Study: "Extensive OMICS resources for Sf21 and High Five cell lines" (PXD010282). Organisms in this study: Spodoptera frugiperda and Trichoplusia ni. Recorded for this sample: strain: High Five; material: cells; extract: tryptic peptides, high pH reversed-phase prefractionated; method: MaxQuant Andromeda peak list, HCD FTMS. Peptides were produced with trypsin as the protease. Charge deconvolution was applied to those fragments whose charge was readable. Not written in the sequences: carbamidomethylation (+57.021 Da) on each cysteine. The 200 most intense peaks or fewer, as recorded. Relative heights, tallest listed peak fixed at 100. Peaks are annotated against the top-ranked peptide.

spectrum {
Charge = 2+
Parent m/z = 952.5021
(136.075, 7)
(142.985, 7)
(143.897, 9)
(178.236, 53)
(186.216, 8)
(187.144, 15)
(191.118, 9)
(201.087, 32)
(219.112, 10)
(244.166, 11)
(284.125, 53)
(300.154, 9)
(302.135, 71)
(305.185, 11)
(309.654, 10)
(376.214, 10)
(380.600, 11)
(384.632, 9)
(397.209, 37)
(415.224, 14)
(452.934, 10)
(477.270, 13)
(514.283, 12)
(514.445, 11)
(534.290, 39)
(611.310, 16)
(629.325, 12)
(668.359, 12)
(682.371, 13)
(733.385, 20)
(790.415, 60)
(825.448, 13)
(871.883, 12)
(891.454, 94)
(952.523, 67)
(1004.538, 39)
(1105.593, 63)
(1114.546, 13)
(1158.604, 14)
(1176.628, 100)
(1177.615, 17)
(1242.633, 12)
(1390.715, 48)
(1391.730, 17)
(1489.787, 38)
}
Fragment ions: 1176.628 y_13; 891.454 y_10; 302.135 b_3; 1105.593 y_12; 790.415 y_9; 284.125 b_3-H2O; 1390.715 y_15; 534.290 y_6; 1004.538 y_11; 1489.787 y_16; 397.209 b_4-H2O; 201.087 b_2; 733.385 y_8; 611.310 b_6-H2O; 415.224 b_4; 1158.604 y_13-H2O; 477.270 y_5; 629.325 b_6; 1242.633 b_13; 514.283 b_5; 305.185 y_3; 376.214 y_4
Proposed sequence: AETIVDVATLTGAQGTATGK
Estimated confidence: 99%
Formula: C80H138N22O31; Calculated monoisotopic mass: 1902.9898 Da; Matched intensity: 70%; Species: Trichoplusia ni; Precursor neutral mass: 1902.990 Da; Order not shown by the fragments: A1-E2, T18-K20